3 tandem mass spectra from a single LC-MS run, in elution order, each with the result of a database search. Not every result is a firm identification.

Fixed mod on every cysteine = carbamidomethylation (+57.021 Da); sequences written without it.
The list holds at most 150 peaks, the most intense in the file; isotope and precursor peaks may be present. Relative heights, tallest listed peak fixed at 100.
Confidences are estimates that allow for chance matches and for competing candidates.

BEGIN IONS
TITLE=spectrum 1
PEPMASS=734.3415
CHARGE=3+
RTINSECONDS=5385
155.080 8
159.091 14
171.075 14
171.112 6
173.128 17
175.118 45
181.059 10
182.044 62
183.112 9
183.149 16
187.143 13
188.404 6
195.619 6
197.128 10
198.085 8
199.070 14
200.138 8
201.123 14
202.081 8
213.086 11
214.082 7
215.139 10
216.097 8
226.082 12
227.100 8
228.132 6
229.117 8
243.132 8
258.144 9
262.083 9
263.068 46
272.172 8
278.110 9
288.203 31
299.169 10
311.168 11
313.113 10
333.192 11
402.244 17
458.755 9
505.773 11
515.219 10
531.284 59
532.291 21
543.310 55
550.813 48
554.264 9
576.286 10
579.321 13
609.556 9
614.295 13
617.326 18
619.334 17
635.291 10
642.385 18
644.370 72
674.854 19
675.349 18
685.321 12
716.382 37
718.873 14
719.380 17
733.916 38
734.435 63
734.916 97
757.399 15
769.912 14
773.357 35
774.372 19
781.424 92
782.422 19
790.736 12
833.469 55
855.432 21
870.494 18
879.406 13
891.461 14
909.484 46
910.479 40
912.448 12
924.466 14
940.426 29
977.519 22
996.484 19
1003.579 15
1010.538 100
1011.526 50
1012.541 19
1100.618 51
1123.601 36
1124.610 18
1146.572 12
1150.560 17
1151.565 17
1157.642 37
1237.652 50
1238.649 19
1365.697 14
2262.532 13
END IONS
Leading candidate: DM[+15.9949]NNGDTAQNLTQHIENLR isolated at M+1 [very strong]
Intensity explained: 39%; Measured neutral mass: 2200.003 Da (M+1 peak); Residues whose order the peaks leave open: D1-M2, G5-T7
Peaks accounted for:
175.12,y(1)+
199.07,b(2)-CH4SO+
263.07,b(2)+
288.20,y(2)+
313.11,b(3)-CH4SO+
402.24,y(3)+
505.77,y(8)++
531.28,y(4)+
532.29,y(4)+ isotope
619.33,y(10)++
644.37,y(5)+
674.85,y(11)-NH3++
718.87,y(12)++
719.38,y(12)++ isotope
781.42,y(6)+
782.42,y(6)+ isotope
855.43,y(15)++
891.46,y(7)-H2O+
909.48,y(7)+
910.48,y(7)+ isotope
912.45,y(16)++
1010.54,y(8)+
1123.60,y(9)+
1124.61,y(9)+ isotope
1237.65,y(10)+
1238.65,y(10)+ isotope
1365.70,y(11)+

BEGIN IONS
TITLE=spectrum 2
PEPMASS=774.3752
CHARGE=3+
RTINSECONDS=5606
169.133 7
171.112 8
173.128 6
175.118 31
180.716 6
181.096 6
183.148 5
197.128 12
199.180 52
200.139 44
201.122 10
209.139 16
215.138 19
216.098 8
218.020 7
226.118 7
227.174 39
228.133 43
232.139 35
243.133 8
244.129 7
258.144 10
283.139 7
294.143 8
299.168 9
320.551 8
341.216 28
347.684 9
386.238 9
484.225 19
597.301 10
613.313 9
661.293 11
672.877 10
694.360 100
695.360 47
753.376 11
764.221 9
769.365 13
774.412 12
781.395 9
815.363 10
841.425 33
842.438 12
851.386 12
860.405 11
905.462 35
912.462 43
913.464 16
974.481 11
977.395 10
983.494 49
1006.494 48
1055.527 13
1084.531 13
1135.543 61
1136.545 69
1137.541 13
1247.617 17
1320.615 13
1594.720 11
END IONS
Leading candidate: IGVSNMVNN[+0.9840]GSYTAAFPLHDGR [weak]; else IGVSNMVNNGSYTAAFPLHDGR isolated at M+1 [very weak]; else IGVSNMVN[+0.9840]NGSYTAAFPLHDGR [very weak]
The 1 Da shift has two readings: isotope or deamidation.
Measured neutral mass: 2320.104 Da
Peaks accounted for under the best match:
171.11,b(2)+
175.12,y(1)+
226.12,int(GVS-H2O)
232.14,y(2)+
244.13,int(GVS)
347.68,y(6)++
484.23,y(4)+
597.30,y(5)+
694.36,y(6)+
695.36,y(6)+ isotope
841.43,y(7)+
860.41,y(16)++
912.46,y(8)+
913.46,y(8)+ isotope
983.49,y(9)+
1247.62,y(11)+

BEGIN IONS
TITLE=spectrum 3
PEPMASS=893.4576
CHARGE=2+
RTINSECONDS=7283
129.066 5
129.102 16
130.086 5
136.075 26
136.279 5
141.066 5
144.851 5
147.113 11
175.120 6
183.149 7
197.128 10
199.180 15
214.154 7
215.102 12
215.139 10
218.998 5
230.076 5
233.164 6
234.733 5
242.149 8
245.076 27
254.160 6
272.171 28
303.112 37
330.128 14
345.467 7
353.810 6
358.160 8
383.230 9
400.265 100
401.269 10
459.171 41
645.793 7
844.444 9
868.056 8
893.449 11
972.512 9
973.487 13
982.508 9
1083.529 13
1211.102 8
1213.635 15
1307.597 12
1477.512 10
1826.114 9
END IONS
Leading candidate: DVDEILQQLSEDPRK isolated at M+1 [very strong]
Intensity explained: 44%; Measured neutral mass: 1784.901 Da (M+1 peak); Residues whose order the peaks leave open: D1-V2, L6-Q7, L9-D12, P13-R14
Peaks accounted for:
129.10,y(1)-H2O+
130.09,y(1)-NH3+
147.11,y(1)+
215.10,b(2)+
330.13,b(3)+
358.16,int(DEI)
400.27,y(3)+
401.27,y(3)+ isotope
459.17,b(4)+
844.44,y(7)+
972.51,y(8)+
1083.53,y(9)-NH3+
1213.64,y(10)+

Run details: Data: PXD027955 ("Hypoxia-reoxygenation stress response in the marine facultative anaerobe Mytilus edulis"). Biological source: Mytilus edulis. Conditions of this sample: material: digestive gland mitochondria; extract: phosphoprotein enrichment; treatment: hypoxia-reoxygenation (10 min anoxia, 15 min reoxygenation). The proteins were cleaved with trypsin. Recorded on Q Exactive.